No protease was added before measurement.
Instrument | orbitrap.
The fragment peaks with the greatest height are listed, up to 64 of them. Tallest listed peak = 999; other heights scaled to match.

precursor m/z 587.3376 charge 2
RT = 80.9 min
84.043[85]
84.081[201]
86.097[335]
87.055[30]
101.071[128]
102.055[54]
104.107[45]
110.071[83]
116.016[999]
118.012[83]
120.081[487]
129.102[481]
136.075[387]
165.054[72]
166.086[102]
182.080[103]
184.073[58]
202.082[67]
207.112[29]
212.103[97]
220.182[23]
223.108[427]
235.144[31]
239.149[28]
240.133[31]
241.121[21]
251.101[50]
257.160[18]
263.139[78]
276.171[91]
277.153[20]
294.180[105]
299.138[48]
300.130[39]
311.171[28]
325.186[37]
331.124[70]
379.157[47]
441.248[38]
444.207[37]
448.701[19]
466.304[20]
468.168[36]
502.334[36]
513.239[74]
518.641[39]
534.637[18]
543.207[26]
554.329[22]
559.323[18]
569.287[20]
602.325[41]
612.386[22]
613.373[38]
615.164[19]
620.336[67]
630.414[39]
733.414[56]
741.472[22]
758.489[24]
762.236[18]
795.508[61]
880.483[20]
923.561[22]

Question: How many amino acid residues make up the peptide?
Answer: Number of residues: 9.

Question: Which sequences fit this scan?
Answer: SYQKLLFKF [almost certain]

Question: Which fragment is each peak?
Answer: [(84.043, "imm(Q-NH3)"), (84.081, "imm(K-NH3)"), (86.097, "imm(L/I)"), (101.071, "imm(Q)"), (120.081, "imm(F)"), (136.075, "imm(Y)"), (166.086, "y1"), (223.108, "a2"), (251.101, "b2"), (276.171, "y2-H2O"), (277.153, "y2-NH3"), (294.180, "y2"), (379.157, "b3"), (441.248, "y3"), (502.334, "KLLF internal"), (554.329, "y4"), (602.325, "b5-H2O"), (620.336, "b5"), (733.414, "b6"), (795.508, "y6"), (880.483, "b7"), (923.561, "y7")]

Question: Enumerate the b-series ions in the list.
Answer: b2, b3, b5, b6 and b7.

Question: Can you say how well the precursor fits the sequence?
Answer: m/z calculated: 587.3370. Resulting error: +1.1 ppm.